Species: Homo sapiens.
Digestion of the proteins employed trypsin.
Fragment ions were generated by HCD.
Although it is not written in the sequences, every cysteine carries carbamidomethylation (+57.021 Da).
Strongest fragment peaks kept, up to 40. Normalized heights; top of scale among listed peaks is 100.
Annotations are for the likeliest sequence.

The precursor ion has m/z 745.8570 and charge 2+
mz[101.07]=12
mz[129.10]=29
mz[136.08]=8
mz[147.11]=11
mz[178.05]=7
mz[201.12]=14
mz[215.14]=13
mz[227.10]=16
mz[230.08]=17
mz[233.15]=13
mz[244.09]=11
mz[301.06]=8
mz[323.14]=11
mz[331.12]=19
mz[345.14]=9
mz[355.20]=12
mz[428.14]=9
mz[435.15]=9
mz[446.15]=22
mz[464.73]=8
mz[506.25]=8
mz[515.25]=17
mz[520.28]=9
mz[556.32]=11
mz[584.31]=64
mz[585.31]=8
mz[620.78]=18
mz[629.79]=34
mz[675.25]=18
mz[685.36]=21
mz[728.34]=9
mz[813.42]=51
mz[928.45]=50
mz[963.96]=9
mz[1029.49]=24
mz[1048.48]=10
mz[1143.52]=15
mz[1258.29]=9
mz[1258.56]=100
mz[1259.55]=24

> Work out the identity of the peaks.
233.15: y2 +IT
584.31: b5
685.36: b6 +T
813.42: b7 +Q
928.45: b8 +D
464.73: b8²⁺
1029.49: b9 +T
515.25: b9²⁺
1258.56: b11 +ND
629.79: b11²⁺
215.14: y2-H2O
506.25: b9-H2O²⁺
620.78: b11-H2O²⁺
556.32: a5
230.08: internal ND
244.09: internal QD
331.12: internal DTN
345.14: internal TQD
446.15: internal DTND
101.07: imm. Q

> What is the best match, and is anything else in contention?
NAREITQDTNDIT (firm)

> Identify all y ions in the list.
y2.

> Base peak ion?
The peak at m/z 1258.56 comes from b11, that is, the first 11 residues (NAREITQDTND), charge 1+.

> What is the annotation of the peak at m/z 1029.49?
m/z 1029.49: b9, the first 9 residues (NAREITQDT), charge 1+.